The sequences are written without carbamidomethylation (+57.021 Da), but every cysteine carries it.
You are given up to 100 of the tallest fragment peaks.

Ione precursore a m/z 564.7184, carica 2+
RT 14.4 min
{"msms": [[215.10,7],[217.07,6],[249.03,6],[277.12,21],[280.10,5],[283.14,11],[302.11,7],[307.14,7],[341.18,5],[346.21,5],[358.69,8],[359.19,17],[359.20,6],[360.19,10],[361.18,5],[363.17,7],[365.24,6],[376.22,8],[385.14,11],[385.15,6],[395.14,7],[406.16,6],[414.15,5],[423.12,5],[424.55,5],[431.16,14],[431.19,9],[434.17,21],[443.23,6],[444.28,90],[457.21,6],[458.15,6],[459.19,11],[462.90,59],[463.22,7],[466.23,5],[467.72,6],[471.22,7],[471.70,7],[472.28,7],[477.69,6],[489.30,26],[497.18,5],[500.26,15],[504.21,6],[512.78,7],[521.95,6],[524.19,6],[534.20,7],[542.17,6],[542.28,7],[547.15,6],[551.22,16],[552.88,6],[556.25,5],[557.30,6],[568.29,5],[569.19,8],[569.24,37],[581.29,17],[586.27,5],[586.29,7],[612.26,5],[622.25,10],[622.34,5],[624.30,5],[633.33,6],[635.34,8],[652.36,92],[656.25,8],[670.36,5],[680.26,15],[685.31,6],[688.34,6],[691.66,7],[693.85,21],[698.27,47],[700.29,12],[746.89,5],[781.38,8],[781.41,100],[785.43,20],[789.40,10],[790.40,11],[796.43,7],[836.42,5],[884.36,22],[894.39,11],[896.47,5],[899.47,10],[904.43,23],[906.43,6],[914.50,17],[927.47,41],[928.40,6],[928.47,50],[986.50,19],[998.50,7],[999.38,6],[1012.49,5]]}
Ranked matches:
1) EDWEDFCK [highly likely]
Modified residues: only the fixed ones; Molecular formula: C49H65N11O18S; Monoisotopic mass: 1127.4230 Da; Error: -0.6 ppm; Share of listed intensity explained: 14%; Cleavages seen: 5 of 7; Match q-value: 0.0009; Protein match: Lysophospholipid acyltransferase (ALE1, Q08548); Location: 554-561; Species: Saccharomyces cerevisiae; Stretches of unproven order: D5-F6, C7-K8
Peak labels:
307.14	y2
569.24	y4
698.27	y5
884.36	y6
999.38	y7
431.16	b3
551.22	y4-H2O
680.26	y5-H2O
434.17	y6-NH3²⁺
Probably co-isolated: EAFEYLQTK, charge 2, m/z 564.78; its peaks: y3 376.22, y4 489.30, y5 652.36, y6 781.41, y7 928.47

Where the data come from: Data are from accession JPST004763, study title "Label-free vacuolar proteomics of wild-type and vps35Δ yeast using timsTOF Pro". Material from Saccharomyces cerevisiae was analysed. Sample conditions: strain: BY4741; material: isolated vacuoles; genotype: vps35 deletion; time: stationary phase. The peptides come from proteins digested with trypsin. Data acquired on timsTOF Pro.